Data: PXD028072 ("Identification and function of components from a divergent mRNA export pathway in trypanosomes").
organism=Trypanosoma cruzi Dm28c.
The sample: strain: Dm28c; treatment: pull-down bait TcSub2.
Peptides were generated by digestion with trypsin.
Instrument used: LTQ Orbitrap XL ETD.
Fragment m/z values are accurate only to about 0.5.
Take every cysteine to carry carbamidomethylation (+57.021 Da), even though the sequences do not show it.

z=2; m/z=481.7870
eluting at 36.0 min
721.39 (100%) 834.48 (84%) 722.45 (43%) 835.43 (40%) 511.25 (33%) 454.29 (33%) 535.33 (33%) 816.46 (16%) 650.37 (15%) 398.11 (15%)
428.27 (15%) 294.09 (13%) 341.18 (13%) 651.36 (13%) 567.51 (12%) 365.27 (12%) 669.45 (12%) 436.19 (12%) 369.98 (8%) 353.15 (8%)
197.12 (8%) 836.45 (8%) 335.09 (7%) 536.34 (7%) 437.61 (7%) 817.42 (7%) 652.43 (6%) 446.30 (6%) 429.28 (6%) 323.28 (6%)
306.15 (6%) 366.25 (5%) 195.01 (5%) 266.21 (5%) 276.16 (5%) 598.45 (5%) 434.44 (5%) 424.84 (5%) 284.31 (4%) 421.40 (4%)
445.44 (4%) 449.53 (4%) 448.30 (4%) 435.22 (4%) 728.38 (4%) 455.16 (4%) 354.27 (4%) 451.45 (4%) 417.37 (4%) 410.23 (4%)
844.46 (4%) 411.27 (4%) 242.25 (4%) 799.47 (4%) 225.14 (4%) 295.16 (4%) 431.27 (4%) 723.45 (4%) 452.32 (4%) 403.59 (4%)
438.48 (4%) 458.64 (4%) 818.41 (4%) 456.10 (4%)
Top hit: KLADAVAFK, near certain
Mods: none | Formula: C45H75N11O12
Marked peaks:
b2-NH3: 225.14
b2: 242.25
y2-H2O: 276.16
y2: 294.09
y3: 365.27
b4-H2O: 410.23
b4: 428.27
y4-H2O: 446.30
y5: 535.33
y5 13C: 536.34
b6: 598.45
y6: 650.37
b7: 669.45
y7: 721.39
y7 13C: 722.45
b8-NH3: 799.47
b8: 816.46
y8: 834.48
y8 13C: 835.43